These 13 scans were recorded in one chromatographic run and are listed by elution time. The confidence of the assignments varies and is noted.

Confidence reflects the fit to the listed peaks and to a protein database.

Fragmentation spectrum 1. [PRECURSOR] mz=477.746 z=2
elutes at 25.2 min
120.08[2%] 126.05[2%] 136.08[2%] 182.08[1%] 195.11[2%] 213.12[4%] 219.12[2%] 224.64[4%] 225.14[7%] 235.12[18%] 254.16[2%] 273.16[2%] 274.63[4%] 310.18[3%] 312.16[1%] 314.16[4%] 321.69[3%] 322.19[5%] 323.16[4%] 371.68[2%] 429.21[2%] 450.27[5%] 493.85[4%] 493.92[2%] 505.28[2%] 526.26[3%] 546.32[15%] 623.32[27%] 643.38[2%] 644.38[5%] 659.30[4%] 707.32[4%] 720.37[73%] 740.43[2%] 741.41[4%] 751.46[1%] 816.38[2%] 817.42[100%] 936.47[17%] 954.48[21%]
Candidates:
* HPPPGQQPP - high, 95%
Mods: none
Share of listed intensity explained: 69%
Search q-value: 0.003
Observed mass: 953.477 Da
Residues the ladder does not order: G5-Q7
Fragment annotation: 817.42 = y8 | 720.37 = y7 | 623.32 = y6 | 954.48 = precursor | 235.12 = b2 | 213.12 = y2 | 314.16 = b3-H2O | 526.26 = y5 | 371.68 = b7++ | 195.11 = y2-H2O

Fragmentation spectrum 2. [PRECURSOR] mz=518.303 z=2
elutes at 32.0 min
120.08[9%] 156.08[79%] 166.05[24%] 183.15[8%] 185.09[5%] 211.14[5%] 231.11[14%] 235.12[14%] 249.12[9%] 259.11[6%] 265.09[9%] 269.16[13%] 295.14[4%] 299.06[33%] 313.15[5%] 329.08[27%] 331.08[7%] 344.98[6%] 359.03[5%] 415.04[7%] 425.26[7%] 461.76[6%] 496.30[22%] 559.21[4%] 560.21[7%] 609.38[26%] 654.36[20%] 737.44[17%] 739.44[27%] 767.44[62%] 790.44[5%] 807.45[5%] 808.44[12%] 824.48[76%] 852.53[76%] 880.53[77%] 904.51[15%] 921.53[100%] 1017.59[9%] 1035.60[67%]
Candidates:
* RPGETLLIH - moderate, 75%
* anything else - very low, 25%
Observed mass: 1034.591 Da
Fragment annotation: 156.08 = y1 | 880.53 = b8 | 852.53 = a8 | 1035.60 = precursor | 767.44 = b7 | 739.44 = a7 | 654.36 = b6 | 269.16 = y2

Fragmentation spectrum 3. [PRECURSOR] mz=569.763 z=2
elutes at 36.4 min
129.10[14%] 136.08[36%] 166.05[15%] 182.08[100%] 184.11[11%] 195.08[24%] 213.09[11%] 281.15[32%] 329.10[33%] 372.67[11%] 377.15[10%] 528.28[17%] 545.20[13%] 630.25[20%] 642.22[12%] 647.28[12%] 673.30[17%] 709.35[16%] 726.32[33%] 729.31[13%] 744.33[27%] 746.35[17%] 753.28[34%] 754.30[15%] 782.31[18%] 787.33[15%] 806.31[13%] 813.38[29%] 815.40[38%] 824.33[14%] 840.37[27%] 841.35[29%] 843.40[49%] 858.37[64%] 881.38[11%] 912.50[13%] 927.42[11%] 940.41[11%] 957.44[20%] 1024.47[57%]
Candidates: unassigned
Observed mass: 1137.511 Da

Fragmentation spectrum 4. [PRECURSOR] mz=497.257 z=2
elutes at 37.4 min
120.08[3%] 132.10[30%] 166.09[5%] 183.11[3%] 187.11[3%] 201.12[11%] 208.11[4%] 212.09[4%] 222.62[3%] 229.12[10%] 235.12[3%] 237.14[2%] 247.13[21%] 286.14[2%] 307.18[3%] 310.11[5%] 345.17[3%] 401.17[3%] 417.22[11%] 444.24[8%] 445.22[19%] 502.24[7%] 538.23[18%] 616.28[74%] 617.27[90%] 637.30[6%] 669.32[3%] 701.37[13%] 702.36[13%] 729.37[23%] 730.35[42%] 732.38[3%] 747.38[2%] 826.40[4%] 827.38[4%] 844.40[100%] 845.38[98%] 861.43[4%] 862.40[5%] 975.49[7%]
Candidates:
* QPVHGDLDL - low, 55%
* QPVHGDIDL - very low, 35%
Mass alone cannot separate the I and L versions.
Observed mass: 992.499 Da
Fragment annotation (top candidate): 844.40 = b8-H2O | 845.38 = b8-NH3 | 617.27 = b6-NH3 | 616.28 = b6-H2O | 730.35 = b7-NH3 | 132.10 = y1 | 729.37 = b7-H2O | 247.13 = y2 | 445.22 = b4-NH3 | 229.12 = y2-H2O | 444.24 = b4-H2O | 502.24 = b5-NH3 | 310.11 = internal HGD | 862.40 = b8 | 208.11 = b2-H2O | 669.32 = y6 | 307.18 = b3-H2O | 222.62 = b4-H2O++ | 401.17 = internal GDLD | 286.14 = internal GDL | 237.14 = internal VH | 747.38 = b7

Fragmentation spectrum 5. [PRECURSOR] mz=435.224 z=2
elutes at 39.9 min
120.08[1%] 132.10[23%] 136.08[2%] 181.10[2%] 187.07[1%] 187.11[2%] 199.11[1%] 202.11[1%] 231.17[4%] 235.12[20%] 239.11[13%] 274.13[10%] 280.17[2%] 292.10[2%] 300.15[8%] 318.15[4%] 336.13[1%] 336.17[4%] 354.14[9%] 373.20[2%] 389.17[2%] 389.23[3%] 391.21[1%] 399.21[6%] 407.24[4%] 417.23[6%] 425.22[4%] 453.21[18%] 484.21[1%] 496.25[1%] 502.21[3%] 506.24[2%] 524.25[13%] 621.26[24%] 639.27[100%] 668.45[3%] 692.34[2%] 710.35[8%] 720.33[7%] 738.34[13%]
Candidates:
* HTDVADVL - high, 95%
Mods: none
Share of listed intensity explained: 72%
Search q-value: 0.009
Observed mass: 868.433 Da
Residues the ladder does not order: H1-T2
Fragment annotation: 639.27 = b6 | 621.26 = b6-H2O | 132.10 = y1 | 453.21 = b4 | 738.34 = b7 | 239.11 = b2 | 524.25 = b5 | 354.14 = b3 | 710.35 = a7 | 720.33 = b7-H2O | 231.17 = y2 | 425.22 = a4 | 506.24 = b5-H2O | 187.07 = internal AD | 336.13 = b3-H2O | 496.25 = a5

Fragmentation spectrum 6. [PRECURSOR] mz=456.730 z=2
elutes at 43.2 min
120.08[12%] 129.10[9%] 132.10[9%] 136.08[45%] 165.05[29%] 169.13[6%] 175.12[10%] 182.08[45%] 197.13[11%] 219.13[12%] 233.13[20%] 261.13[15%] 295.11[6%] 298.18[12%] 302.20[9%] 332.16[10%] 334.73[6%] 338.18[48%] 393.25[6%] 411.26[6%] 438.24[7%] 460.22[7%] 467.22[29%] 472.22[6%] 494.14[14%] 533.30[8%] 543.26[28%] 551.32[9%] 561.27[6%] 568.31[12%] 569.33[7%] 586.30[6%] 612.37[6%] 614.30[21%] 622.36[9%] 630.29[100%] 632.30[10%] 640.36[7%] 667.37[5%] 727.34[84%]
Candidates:
* M[Oxidation]LAGATAVY - very high, 98%
Mods: oxidation on M1
Share of listed intensity explained: 32%
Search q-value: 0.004
Observed mass: 911.445 Da
Residues the ladder does not order: M1-L2, G4-A5
Fragment annotation: 182.08 = y1 | 136.08 = imm(Y) | 543.26 = b6-H2O | 614.30 = b7-H2O | 233.13 = a2 | 261.13 = b2 | 197.13 = b2-CH4SO | 632.30 = b7 | 332.16 = b3 | 460.22 = b5 | 561.27 = b6 | 667.37 = b8-CH4SO

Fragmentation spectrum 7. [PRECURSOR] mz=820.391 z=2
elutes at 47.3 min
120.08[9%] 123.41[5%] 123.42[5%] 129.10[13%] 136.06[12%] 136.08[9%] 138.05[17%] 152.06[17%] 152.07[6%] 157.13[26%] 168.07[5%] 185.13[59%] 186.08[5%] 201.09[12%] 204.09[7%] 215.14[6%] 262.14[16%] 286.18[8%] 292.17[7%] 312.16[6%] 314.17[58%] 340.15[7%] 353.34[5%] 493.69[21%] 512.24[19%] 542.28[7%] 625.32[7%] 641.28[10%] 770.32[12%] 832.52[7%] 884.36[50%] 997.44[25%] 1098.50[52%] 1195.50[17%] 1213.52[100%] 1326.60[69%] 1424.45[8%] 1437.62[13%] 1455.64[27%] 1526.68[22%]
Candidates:
* IAELDTLNEESYKD - very high, 99%
Mods: none
Share of listed intensity explained: 80%
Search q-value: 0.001
Observed mass: 1638.767 Da
Residues the ladder does not order: S11-Y12, K13-D14
Fragment annotation: 1213.52 = y10 | 1326.60 = y11 | 185.13 = b2 | 314.17 = b3 | 1098.50 = y9 | 884.36 = y7 | 1455.64 = y12 | 157.13 = a2 | 997.44 = y8 | 1526.68 = y13 | 512.24 = y4 | 1195.50 = y10-H2O | 262.14 = y2 | 1437.62 = y12-H2O | 770.32 = y6 | 201.09 = internal AE | 641.28 = y5 | 136.08 = imm(Y) | 286.18 = a3 | 292.17 = internal YK | 625.32 = b6-H2O | 542.28 = b5 | 215.14 = internal TL

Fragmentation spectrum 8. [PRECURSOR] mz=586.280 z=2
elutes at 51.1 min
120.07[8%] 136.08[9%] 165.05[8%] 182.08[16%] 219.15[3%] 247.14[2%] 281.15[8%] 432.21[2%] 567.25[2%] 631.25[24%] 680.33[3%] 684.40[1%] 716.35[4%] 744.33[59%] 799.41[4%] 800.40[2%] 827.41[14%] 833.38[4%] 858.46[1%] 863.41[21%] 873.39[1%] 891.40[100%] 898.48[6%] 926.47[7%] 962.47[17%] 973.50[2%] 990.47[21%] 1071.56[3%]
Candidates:
* M[Oxidation]PRDDIFVY - very high, 99%
Mods: oxidation on M1
Share of listed intensity explained: 87%
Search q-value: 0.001
Observed mass: 1170.545 Da
Residues the ladder does not order: M1-D5
Fragment annotation: 891.40 = b7 | 744.33 = b6 | 631.25 = b5 | 863.41 = a7 | 990.47 = b8 | 962.47 = a8 | 182.08 = y1 | 827.41 = b7-CH4SO | 136.08 = imm(Y) | 281.15 = y2 | 926.47 = b8-CH4SO | 219.15 = internal FV-CO | 680.33 = b6-CH4SO | 567.25 = b5-CH4SO | 247.14 = internal FV | 873.39 = b7-H2O

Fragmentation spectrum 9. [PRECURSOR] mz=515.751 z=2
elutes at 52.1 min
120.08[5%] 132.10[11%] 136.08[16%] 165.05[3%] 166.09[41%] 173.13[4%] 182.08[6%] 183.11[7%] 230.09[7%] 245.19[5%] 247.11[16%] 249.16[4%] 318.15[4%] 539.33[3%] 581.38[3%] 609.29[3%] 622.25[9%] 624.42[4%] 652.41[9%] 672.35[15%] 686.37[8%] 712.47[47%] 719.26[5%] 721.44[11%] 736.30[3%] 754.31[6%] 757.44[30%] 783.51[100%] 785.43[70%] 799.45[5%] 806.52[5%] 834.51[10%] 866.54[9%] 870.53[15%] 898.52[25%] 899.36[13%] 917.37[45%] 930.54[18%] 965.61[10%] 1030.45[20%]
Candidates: no confident match
Observed mass: 1029.487 Da
A peptide near this m/z would explain some peaks: VM[Oxidation]APRTLLL, 2+, precursor 515.31. Ions: 132.10 = y1 | 245.19 = y2 | 247.11 = b2 | 318.15 = b3 | 672.35 = b6 | 712.47 = y6 | 783.51 = y7 | 785.43 = b7 | 898.52 = b8 | 930.54 = y8

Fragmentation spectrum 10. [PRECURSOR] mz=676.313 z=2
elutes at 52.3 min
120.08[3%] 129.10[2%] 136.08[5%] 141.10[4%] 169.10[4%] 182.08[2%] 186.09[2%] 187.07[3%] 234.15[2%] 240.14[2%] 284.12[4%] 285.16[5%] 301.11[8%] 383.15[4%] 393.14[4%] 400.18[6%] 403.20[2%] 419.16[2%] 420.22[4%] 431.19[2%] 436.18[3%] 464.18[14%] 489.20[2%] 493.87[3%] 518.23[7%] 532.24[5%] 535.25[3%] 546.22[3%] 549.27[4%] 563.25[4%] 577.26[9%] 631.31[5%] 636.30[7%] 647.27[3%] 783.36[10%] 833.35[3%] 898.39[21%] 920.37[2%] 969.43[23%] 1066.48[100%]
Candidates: no reliable match
Observed mass: 1350.611 Da

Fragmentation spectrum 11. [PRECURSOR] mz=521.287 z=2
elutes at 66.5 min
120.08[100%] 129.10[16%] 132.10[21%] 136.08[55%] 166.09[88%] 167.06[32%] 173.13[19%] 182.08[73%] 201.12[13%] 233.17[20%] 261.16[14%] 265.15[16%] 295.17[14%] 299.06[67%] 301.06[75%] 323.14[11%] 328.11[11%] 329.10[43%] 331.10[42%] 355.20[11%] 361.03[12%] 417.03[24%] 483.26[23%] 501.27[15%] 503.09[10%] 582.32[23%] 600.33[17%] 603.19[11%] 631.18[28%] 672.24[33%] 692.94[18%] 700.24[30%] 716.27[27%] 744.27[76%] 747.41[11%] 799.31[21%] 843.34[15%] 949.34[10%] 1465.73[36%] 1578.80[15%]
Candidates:
* TVQTAVFLY - high, 95%
Mods: none
Share of listed intensity explained: 22%
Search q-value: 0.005
Observed mass: 1040.559 Da
Residues the ladder does not order: T1-V2, Q3-A5
Fragment annotation: 182.08 = y1 | 136.08 = imm(Y) | 582.32 = b6-H2O | 483.26 = b5-H2O | 173.13 = a2 | 600.33 = b6 | 501.27 = b5 | 295.17 = y2 | 201.12 = b2 | 747.41 = b7

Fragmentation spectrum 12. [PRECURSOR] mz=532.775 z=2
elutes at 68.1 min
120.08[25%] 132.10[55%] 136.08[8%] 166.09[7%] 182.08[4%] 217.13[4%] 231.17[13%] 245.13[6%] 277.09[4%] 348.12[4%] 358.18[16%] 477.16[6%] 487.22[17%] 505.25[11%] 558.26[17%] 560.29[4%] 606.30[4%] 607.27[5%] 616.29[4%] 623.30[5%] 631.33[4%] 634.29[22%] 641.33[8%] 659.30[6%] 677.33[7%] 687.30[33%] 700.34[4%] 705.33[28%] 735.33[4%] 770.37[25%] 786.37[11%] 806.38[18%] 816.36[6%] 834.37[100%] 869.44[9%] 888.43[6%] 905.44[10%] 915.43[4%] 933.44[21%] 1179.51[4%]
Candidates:
* FPLM[Oxidation]EAEVL - moderate, 80%
* RAYNEAEVL - very low, 15%
Different peptides fit this precursor.
Observed mass: 1063.535 Da
Fragment annotation (top candidate): 834.37 = b7 | 132.10 = y1 | 687.30 = internal PLM[Oxidation]EAE | 705.33 = b6 | 770.37 = b7-CH4SO | 634.29 = b5 | 933.44 = b8 | 806.38 = a7 | 487.22 = internal PLM[Oxidation]E | 558.26 = internal PLM[Oxidation]EA | 358.18 = internal PLM[Oxidation] | 231.17 = y2 | 505.25 = b4 | 905.44 = a8 | 869.44 = b8-CH4SO | 641.33 = b6-CH4SO | 677.33 = a6 | 477.16 = internal M[Oxidation]EAE | 816.36 = b7-H2O | 245.13 = b2 | 560.29 = y5 | 915.43 = b8-H2O | 616.29 = b5-H2O | 277.09 = internal M[Oxidation]E | 348.12 = internal M[Oxidation]EA | 606.30 = a5 | 217.13 = a2

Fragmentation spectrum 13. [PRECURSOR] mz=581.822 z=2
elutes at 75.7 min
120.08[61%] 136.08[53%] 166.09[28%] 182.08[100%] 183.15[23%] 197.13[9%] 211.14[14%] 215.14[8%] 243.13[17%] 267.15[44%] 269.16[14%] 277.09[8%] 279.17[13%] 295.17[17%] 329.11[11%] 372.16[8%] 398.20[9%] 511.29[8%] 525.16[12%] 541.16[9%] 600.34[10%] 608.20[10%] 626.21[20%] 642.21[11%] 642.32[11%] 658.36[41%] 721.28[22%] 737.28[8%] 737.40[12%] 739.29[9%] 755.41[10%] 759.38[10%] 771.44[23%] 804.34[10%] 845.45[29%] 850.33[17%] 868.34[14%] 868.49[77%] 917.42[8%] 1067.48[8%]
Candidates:
* FFPLFLEHL - very high, 99%
Mods: none
Share of listed intensity explained: 29%
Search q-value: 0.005
Observed mass: 1161.629 Da
Residues the ladder does not order: H8-L9
Fragment annotation: 868.49 = y7 | 267.15 = a2 | 658.36 = y5 | 771.44 = y6 | 269.16 = y2 | 737.40 = internal PLFLEH | 600.34 = internal PLFLE | 398.20 = y3 | 511.29 = y4

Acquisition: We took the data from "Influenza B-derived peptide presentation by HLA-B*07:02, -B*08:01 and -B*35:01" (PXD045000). Species of origin: Homo sapiens. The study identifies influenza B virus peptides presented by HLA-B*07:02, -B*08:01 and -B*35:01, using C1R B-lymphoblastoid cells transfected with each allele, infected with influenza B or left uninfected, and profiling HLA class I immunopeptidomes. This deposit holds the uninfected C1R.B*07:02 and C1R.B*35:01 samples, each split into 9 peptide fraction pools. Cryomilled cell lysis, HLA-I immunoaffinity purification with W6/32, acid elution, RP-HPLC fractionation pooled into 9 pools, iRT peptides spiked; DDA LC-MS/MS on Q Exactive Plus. Conditions of this sample: strain: C1R.B*35:01; material: B-lymphoblastoid cells; genotype: transfected with HLA-B*35:01; treatment: uninfected; extract: HLA class I peptides immunopurified with W6/32 antibody; fraction: pool 6. Proteolytic digestion was not part of the sample preparation.